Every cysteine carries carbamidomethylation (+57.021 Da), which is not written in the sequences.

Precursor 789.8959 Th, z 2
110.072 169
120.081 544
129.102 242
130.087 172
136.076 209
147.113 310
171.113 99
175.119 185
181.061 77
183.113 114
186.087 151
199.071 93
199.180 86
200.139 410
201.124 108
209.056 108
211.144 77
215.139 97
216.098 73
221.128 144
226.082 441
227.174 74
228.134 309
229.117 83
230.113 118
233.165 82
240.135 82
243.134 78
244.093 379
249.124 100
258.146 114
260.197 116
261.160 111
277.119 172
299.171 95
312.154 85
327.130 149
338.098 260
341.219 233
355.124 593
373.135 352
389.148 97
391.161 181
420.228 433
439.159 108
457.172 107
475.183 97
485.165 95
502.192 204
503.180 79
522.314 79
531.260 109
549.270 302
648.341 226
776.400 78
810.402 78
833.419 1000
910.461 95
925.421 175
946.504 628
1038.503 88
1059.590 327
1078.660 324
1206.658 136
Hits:
  ENEFLLGQVECLK [firm, 99%]
Mass error: +0.8 ppm
Measured neutral mass: 1577.777 Da
Order taken from the database: E1-N2
Fragment matches: 120.081 = immonium F, 129.102 = y1-H2O, 130.087 = y1-NH3, 147.113 = y1, 171.113 = internal LG, 186.087 = internal GQ, 199.180 = internal LL-CO, 200.139 = internal QV-CO, 201.124 = internal VE-CO, 216.098 = a2, 226.082 = b2-H2O, 227.174 = internal LL, 228.134 = internal QV, 229.117 = internal VE, 233.165 = internal FL-CO, 244.093 = b2, 249.124 = internal EF-CO, 260.197 = y2, 261.160 = internal FL, 277.119 = internal EF, 299.171 = internal LGQ, 355.124 = b3-H2O, 373.135 = b3, 389.148 = internal VEC, 391.161 = internal NEF, 420.228 = y3, 502.192 = b4-H2O, 503.180 = b4-NH3, 531.260 = y4-H2O, 549.270 = y4, 648.341 = y5, 776.400 = y6, 833.419 = y7, 946.504 = y8, 1059.590 = y9, 1206.658 = y10

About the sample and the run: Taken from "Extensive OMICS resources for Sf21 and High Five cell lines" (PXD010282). Species listed for the study: Spodoptera frugiperda and Trichoplusia ni. The sample: strain: Sf21; material: cells; extract: tryptic peptides, high pH reversed-phase prefractionated; method: MaxQuant Andromeda peak list, HCD FTMS. The enzyme used for digestion was trypsin. Fragments with a clear isotope pattern were recalculated as singly charged ions.